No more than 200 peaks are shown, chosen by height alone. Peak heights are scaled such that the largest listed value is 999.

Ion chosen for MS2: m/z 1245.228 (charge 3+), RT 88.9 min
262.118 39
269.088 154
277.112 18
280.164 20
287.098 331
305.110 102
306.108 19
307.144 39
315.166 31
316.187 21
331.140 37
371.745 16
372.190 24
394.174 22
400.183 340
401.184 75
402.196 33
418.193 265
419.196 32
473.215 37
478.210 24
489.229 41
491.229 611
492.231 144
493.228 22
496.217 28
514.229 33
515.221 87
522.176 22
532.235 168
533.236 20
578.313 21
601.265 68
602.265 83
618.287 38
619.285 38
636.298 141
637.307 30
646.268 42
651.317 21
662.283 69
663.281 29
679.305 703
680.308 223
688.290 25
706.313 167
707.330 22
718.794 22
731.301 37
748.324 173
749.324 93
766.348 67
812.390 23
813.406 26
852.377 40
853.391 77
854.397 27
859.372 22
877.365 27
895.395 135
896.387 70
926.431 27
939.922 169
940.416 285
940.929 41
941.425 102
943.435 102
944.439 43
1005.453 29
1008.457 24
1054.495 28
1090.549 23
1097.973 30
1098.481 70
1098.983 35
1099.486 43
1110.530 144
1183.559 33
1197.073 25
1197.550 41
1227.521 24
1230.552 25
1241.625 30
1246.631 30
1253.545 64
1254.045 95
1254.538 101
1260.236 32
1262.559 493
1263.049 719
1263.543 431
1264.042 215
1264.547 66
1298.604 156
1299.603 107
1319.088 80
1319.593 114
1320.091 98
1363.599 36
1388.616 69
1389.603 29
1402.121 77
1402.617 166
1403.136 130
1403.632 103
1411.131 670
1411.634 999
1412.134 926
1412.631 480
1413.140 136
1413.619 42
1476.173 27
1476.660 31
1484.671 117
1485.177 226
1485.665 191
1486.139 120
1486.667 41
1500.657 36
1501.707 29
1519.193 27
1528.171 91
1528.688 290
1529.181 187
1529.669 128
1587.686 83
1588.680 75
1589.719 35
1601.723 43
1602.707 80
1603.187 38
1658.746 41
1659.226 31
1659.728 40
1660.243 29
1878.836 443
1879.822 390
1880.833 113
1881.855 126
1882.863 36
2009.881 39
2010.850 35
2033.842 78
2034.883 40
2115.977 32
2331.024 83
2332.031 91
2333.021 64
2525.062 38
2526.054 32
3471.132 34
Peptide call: (+43.01)-SSSLNFSFPSLPTMGQMPGHSSDTSGLSFSQPSC(+57.02)K (almost certain, 99%)
Mods: carbamylation on the N-terminus and carbamidomethylation on C34 | Molecular formula: C158H241N43O56S3 | Protein match: Cyclin-T1 (CCNT1, O60563) | Location: 597-631 | Taxon: Homo sapiens
Labelled peaks:
- y2, 307.144
- y3, 394.174
- y4, 491.229
- y5, 619.285
- y6, 706.313
- y7, 853.391
- y8, 940.416
- y10, 1110.530
- y11, 1197.550
- y12, 1298.604
- y13^2+, 707.330
- y14, 1500.657
- y15, 1587.686
- y18, 1878.836
- y18^2+, 939.922
- y19^2+, 1005.453
- y21^2+, 1097.973
- y24^2+, 1262.559
- y25^2+, 1319.088
- y27^2+, 1411.131
- y28^2+, 1484.671
- y29^2+, 1528.171
- y30^2+, 1601.723
- y31^2+, 1658.746
- b3, 305.110
- b4, 418.193
- b5, 532.235
- b6, 679.305
- b7, 766.348
- b19, 2009.881
- y4-H2O, 473.215
- y5-H2O, 601.265
- y5-NH3, 602.265
- y24-H2O^2+, 1253.545
- y27-H2O^2+, 1402.121
- y27-NH3^2+, 1402.617
- y28-NH3^2+, 1476.173
- y29-H2O^2+, 1519.193
- b3-H2O, 287.098
- b4-H2O, 400.183
- b5-H2O, 514.229
- b6-NH3, 662.283
- b7-H2O, 748.324
- b8-H2O, 895.395
- b8-NH3, 896.387
- b27-H2O^2+, 1388.616
- a3, 277.112
- internal NF, 262.118
- internal SLN, 315.166
- internal SSLN, 402.196
- internal NFSF, 496.217
- internal PTMGQM, 646.268
- b4-H2O 13C, 401.184
- b4 13C, 419.196
- y4 13C, 492.231
- b5 13C, 533.236
- b6-NH3 13C, 663.281
- b6 13C, 680.308
- b7-H2O 13C, 749.324
- y7 13C, 854.397
- y8 13C, 941.425
- y21^2+ 13C, 1098.481
- y21^2+ 13C2, 1098.983
- y21^2+ 13C3, 1099.486
- y24-H2O^2+ 13C, 1254.045
- y24-H2O^2+ 13C2, 1254.538
- y12 13C, 1299.603
- y25^2+ 13C, 1319.593
- y25^2+ 13C2, 1320.091
- y27^2+ 13C, 1411.634
- y27^2+ 13C2, 1412.134
- y27^2+ 13C3, 1412.631
- y28^2+ 13C, 1485.177
- y15 13C, 1588.680

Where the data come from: The sample is from Homo sapiens. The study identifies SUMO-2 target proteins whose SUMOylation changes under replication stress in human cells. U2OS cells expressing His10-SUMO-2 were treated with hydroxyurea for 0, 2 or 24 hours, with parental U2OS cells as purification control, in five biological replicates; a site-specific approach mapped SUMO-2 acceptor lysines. Recorded for this sample: strain: U2OS; treatment: untreated; time: 0 h; extract: His10-SUMO-2 conjugate purification (denaturing). The digestion used trypsin. The experiment used HCD for fragmentation.